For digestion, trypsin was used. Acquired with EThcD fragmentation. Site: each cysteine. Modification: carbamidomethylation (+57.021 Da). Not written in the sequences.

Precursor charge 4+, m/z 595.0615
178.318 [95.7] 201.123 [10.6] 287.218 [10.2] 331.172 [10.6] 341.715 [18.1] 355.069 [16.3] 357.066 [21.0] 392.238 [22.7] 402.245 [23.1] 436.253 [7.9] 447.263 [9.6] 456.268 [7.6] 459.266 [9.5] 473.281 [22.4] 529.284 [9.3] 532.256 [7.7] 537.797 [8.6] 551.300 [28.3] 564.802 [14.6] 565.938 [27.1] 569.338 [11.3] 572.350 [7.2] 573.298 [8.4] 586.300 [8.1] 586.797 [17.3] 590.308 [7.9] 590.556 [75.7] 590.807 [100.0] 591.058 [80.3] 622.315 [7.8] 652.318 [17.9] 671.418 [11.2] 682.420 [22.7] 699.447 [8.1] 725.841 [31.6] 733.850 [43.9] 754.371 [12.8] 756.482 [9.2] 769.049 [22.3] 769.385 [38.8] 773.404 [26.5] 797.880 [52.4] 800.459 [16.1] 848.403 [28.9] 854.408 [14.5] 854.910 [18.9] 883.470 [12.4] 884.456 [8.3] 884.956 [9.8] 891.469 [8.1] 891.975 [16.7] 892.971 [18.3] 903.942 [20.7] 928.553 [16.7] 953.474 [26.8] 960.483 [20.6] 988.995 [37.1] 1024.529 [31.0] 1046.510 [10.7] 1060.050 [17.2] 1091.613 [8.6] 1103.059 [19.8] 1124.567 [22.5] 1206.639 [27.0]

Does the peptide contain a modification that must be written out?
No, none.

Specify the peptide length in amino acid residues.
Number of residues: 21.

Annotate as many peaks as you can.
mz,ion
652.32,y12++
733.85,y13++ +Y
797.88,y14++ +Q
532.26,y14+++
848.40,y15++ +T
565.94,y15+++
331.17,z3 +AEK
459.27,z4 +K
572.35,z5 +L
671.42,z6 +V
800.46,z7 +E
436.25,z8++ +A
529.28,z10++ +AD
586.80,z11++ +D
725.84,z13++ +YD
953.47,z17++
989.00,z18++ +A
1046.51,z19++ +D
1103.06,z20++ +L
569.34,b5
682.42,b6 +L
341.72,b6++
392.24,b7++ +T
456.27,b8++ +Q
537.80,b9++ +Y
287.22,c2 +RL
402.25,c3 +D
473.28,c4 +A
699.45,c6 +LL
928.55,c8 +TQ
1091.61,c9 +Y
1206.64,c10 +D
754.37,c13++ +DAD
854.41,c15++ +AE
903.94,c16++ +V
960.48,c17++ +L
1024.53,c18++ +K
1060.05,c19++ +A
1124.57,c20++ +E
447.26,b8-H2O++
586.30,b10-H2O++
590.56,prec-H2O++++
590.81,prec-NH3++++
591.06,prec-NH3++++ isotope
854.91,c15++ isotope

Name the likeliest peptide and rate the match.
RLDALLTQYDDADAEVLKAEK
Posterior probability: 99%

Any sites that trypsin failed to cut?
The number of missed sites is 2: after R1 and K18.

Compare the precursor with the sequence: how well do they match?
The calculated m/z equals 595.0616; accordingly, the error equals -0.2 ppm.

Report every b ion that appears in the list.
b5, b6, b7, b8 and b9.